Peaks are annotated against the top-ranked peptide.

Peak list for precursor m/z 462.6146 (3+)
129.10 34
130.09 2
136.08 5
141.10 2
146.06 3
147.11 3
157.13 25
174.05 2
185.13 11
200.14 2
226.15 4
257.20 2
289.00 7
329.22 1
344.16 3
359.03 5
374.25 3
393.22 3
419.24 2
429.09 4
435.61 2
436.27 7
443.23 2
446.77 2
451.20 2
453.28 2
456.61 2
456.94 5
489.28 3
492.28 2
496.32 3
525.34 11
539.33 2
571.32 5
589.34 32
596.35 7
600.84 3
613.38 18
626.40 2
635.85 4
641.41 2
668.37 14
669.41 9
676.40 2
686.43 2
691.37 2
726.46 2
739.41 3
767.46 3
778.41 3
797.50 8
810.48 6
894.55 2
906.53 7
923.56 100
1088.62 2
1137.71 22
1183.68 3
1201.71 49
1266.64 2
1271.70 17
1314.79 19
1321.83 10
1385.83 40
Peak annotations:
ion	m/z
y1-H2O	129.10
y1-NH3	130.09
y1	147.11
a2	157.13
b2	185.13
y3-CH4SO	329.22
PVM[+15.9949] internal	344.16
y3	393.22
PVM[+15.9949]V internal	443.23
QKPV internal	453.28
parent-NH3(3+)	456.94
y4	492.28
y5-CH4SO	525.34
y5	589.34
a6	641.41
b6	669.41
b7	797.50
b8	894.55
y9	1088.62
y10-CH4SO	1137.71
y10	1201.71
y11	1314.79
parent	1385.83
Assignment: AILRSQKPVM[+15.9949]VK (confidence 0.99)
Monoisotopic mass: 1384.8224 Da
Intensity explained: 51%
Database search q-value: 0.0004
Source protein: Large ribosomal subunit protein eL28 (RPL28, P46779)
Residues: 116-127

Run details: This one is from Homo sapiens. Immunopeptidomics of the Jurkat T-cell leukemia line, in which HLA class I peptides were isolated after cell lysis with different detergents at concentrations above or below their critical micelle concentration. The data serve to test a computational pipeline that refines peptide-spectrum assignment using the HLA allele binding specificities of the cell line. Digestion protocol: none (no protease). Instrument = Orbitrap Fusion Lumos.